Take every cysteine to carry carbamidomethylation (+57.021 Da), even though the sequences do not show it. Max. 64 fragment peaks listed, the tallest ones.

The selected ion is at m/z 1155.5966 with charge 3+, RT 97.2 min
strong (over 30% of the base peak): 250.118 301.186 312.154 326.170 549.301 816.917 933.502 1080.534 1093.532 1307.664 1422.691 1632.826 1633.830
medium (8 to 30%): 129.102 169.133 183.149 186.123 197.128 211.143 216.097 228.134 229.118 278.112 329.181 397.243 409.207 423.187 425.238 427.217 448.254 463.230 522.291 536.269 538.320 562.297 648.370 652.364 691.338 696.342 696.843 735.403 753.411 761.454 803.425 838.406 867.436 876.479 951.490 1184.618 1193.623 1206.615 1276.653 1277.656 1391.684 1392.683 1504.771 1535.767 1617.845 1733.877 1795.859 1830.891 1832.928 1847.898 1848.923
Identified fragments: 301.186 y3 +GPK, 448.254 y4 +F, 549.301 y5 +T, 648.370 y6 +V, 761.454 y7 +L, 876.479 y8 +D, 933.502 y9 +G, 1093.532 y10 +C, 1206.615 y11 +L, 1307.664 y12 +T, 1422.691 y13 +D, 1535.767 y14 +L, 1632.826 y15 +P, 816.917 y15(2+), 1733.877 y16 +T, 867.436 y16(2+), 278.112 b2 +NY, 463.230 b4 +GK, 562.297 b5 +V, 691.338 b6 +E, 838.406 b7 +F, 951.490 b8 +L, 1080.534 b9 +E, 1276.653 b11 +PV, 1391.684 b12 +D, 696.342 b12(2+), 1504.771 b13 +L, 1617.845 b14 +L, 1832.928 b16 +NT, 129.102 y1-H2O, 1830.891 y17-NH3, 250.118 a2, 169.133 internal PV-CO, 183.149 internal PL-CO, 186.123 internal GK, 197.128 internal PV, 211.143 internal PL, 216.097 internal NT, 228.134 internal LN, 229.118 internal VE, 312.154 internal PVD, 326.170 internal EPV, 329.181 internal LNT, 425.238 internal PVDL, 427.217 internal TPLD, 538.320 internal PVDLL, 652.364 internal PVDLLN, 696.843 b12(2+) M+1, 1277.656 b11 M+1, 1392.683 b12 M+1, 1633.830 y15 M+1
Best match: NYGKVEFLEPVDLLNTPLDTLCGDLVTFGPK - 99%
Formula: C158H246N36O49S
Monoisotopic mass: 3463.7585 Da
Precursor mass error: +2.7 ppm
Explained intensity: 89%
Cleavages seen: 25 of 30
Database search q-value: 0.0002
Source protein: Nucleoporin NUP100/NSP100 (NUP100, Q02629)
Organism: Saccharomyces cerevisiae
Order taken from the database: N1-Y2, G3-K4, P10-V11, G29-K31

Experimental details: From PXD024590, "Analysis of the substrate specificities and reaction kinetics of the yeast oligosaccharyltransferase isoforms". Species of origin: Saccharomyces cerevisiae. Conditions of this sample: strain: BY4742 derivative; material: purified oligosaccharyltransferase complex; genotype: OST3 complex only (ost6 deletion, OST3 overexpression, OST4-1D4 tag); extract: tryptic peptides, EndoH deglycosylated. Peptides were generated by digestion with trypsin. Acquisition details: instrument Q Exactive, fragmentation HCD.